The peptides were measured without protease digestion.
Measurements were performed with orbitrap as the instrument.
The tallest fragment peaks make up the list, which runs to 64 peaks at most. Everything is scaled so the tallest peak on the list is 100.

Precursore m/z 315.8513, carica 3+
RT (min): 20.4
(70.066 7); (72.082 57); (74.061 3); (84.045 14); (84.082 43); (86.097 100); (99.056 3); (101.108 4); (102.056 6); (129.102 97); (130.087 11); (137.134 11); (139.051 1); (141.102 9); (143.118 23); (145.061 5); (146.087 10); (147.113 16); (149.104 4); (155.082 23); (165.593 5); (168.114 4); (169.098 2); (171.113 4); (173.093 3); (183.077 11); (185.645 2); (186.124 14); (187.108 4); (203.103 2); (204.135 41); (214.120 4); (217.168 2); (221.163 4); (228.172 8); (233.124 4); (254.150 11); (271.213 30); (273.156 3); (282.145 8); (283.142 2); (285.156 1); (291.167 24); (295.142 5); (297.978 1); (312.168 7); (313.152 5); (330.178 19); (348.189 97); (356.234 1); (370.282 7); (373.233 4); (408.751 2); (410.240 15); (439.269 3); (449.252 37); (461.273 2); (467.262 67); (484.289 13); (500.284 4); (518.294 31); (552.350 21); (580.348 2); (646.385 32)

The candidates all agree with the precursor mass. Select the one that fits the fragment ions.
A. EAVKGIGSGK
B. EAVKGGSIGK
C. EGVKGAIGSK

A, i.e. EAVKGIGSGK.

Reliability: very high
Ion assignments:
  147.11 y1
  74.06 y1^2
  204.14 y2
  291.17 y3
  146.09 y3^2
  348.19 y4
  461.27 y5
  518.29 y6
  646.39 y7
  373.23 y8^2
  408.75 y9^2
  129.10 y1-H2O
  130.09 y1-NH3
  186.12 y2-H2O
  187.11 y2-NH3
  273.16 y3-H2O
  330.18 y4-H2O
  165.59 y4-H2O^2
  500.28 y6-H2O
  183.08 b2-H2O
  282.15 b3-H2O
  410.24 b4-H2O
  467.26 b5-H2O
  580.35 b6-H2O
  102.06 a1
  173.09 a2
  143.12 int. AV-CO
  145.06 int. GS
  171.11 int. AV
  228.17 int. VK
  72.08 Imm-V
  84.05 Imm-E-H2O
  84.08 Imm-K-NH3
  86.10 Imm-L/I
  101.11 Imm-K